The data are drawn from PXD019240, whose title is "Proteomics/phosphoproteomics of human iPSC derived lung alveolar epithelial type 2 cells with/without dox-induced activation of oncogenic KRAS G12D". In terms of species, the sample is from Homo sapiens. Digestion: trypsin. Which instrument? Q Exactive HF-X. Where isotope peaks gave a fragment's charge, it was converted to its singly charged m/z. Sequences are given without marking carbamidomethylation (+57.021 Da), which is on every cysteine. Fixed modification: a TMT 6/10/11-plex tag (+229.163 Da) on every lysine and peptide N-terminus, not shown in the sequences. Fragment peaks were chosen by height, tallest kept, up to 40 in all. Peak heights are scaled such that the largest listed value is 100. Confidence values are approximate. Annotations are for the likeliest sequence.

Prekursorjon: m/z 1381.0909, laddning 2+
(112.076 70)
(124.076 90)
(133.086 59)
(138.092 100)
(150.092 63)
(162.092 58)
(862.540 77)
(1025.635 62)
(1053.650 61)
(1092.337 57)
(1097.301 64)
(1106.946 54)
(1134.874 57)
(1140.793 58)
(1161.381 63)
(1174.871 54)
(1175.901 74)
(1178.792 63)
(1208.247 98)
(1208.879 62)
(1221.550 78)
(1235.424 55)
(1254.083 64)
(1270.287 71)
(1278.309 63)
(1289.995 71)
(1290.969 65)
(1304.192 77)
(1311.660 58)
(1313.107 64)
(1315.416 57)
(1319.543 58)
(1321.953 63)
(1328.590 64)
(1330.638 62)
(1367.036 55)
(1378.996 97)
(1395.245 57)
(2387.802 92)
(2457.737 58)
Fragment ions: -
Best candidate: EVHEEWEEDFEEGQEYYER
P(correct): 60%
Measured neutral mass: 2760.167 Da